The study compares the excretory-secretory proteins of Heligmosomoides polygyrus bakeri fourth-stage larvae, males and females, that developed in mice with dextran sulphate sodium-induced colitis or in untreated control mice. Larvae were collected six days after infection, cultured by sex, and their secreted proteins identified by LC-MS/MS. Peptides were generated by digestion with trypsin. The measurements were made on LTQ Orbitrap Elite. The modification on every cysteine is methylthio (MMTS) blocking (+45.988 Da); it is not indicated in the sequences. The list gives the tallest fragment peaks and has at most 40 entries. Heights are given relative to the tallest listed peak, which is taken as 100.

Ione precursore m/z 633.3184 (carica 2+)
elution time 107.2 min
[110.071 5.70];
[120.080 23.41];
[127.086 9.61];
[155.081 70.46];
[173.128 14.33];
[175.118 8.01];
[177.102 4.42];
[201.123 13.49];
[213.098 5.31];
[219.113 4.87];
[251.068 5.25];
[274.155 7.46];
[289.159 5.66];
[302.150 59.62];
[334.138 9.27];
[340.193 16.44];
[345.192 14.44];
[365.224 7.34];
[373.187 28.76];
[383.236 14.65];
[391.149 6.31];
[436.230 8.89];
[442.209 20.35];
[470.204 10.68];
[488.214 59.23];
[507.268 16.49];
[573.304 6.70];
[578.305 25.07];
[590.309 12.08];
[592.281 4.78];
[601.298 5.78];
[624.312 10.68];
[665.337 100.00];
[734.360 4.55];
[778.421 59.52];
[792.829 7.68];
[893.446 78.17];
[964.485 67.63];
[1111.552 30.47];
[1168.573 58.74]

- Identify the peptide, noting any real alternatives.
  PGFADISAAFNR 99%

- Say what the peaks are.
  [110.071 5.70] ?;
[120.080 23.41] imm F;
[127.086 9.61] a2;
[155.081 70.46] b2;
[173.128 14.33] internal IS-28;
[175.118 8.01] y1;
[177.102 4.42] ?;
[201.123 13.49] internal IS;
[213.098 5.31] ?;
[219.113 4.87] internal FA;
[251.068 5.25] ?;
[274.155 7.46] a3;
[289.159 5.66] y2;
[302.150 59.62] b3;
[334.138 9.27] internal FAD;
[340.193 16.44] ?;
[345.192 14.44] a4;
[365.224 7.34] ?;
[373.187 28.76] b4;
[383.236 14.65] ?;
[391.149 6.31] ?;
[436.230 8.89] y3;
[442.209 20.35] ?;
[470.204 10.68] b5-18;
[488.214 59.23] b5;
[507.268 16.49] y4;
[573.304 6.70] a6;
[578.305 25.07] y5;
[590.309 12.08] ?;
[592.281 4.78] ?;
[601.298 5.78] b6;
[624.312 10.68] prec-18^2;
[665.337 100.00] y6;
[734.360 4.55] ?;
[778.421 59.52] y7;
[792.829 7.68] ?;
[893.446 78.17] y8;
[964.485 67.63] y9;
[1111.552 30.47] y10;
[1168.573 58.74] y11

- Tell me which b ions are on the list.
  b2, b3, b4, b5 and b6.

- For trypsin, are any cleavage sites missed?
  It has none.

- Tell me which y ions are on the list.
  y1, y2, y3, y4, y5, y6, y7, y8, y9, y10 and y11.

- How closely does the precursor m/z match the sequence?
  A theoretical m/z of 633.3173 puts the error at +1.7 ppm.